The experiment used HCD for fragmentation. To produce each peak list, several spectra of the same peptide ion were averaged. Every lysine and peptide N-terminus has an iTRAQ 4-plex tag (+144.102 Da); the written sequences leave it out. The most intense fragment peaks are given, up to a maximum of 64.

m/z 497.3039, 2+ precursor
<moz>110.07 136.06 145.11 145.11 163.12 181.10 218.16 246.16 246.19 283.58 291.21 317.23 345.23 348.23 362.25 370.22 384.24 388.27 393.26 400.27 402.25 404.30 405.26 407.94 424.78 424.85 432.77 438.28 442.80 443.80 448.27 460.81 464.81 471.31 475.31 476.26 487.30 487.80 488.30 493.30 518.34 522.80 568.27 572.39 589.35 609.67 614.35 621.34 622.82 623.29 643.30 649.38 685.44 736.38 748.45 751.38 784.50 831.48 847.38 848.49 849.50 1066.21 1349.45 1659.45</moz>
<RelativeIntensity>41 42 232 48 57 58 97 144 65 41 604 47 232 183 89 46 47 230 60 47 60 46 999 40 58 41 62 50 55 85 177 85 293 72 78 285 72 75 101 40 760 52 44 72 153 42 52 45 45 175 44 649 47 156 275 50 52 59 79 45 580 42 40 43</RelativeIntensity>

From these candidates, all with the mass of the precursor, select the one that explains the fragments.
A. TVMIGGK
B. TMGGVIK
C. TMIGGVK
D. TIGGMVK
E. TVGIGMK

Answer: A
Ion matches (b and y): 10 for A, 4 for B, 3 for C, 3 for D and 6 for E.

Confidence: firm
Assigned peaks:
- 145.11: cleaved tag
- 218.16: a1
- 246.16: b1
- 291.21: y1
- 317.23: a2
- 345.23: b2
- 348.23: y2
- 405.26: y3
- 448.27: a3
- 476.26: b3
- 488.30: precursor-18^2
- 518.34: y4
- 589.35: b4
- 649.38: y5
- 748.45: y6